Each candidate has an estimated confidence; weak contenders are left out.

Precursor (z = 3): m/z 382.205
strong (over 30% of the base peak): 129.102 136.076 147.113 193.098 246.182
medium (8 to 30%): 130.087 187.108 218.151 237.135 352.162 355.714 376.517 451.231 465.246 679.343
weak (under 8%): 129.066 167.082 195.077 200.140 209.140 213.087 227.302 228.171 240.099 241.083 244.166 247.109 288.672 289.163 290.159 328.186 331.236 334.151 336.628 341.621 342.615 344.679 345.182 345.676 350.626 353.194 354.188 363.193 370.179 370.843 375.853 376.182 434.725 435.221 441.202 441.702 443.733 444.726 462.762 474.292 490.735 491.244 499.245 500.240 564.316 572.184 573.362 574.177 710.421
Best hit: GYDVHVIDVK (prob. 99%)
Calculated monoisotopic mass: 1143.5924 Da
Matched intensity: 62%
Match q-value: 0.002
Measured neutral mass: 1143.593 Da
Order not fixed by the main ion series: G1-Y2, D3-V4, I7-D8
Explained peaks: 129.102 y1-H2O+; 130.087 y1-NH3+; 136.076 imm Y; 147.113 y1+; 193.098 a2+; 209.140 int(VH-CO); 228.171 y2-H2O+; 237.135 int(VH); 246.182 y2+; 328.186 int(VID); 352.162 int(DVH); 355.714 y6++; 451.231 int(DVHV); 462.762 y8++; 465.246 int(HVID); 474.292 y4+; 573.362 y5+; 710.421 y6+

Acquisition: Sample organism: Arabidopsis thaliana. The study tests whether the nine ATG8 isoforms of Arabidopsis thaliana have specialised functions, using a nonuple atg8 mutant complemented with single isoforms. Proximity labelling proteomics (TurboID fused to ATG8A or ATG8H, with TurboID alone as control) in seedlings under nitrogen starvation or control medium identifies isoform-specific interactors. Recorded for this sample: strain: Col-0; material: seedlings, 7-day-old; extract: streptavidin pull-down of biotinylated proteins, on-bead trypsin digest. Proteolytic enzyme: trypsin. The fragmentation method was HCD, and the measurements were made on Orbitrap Exploris 480.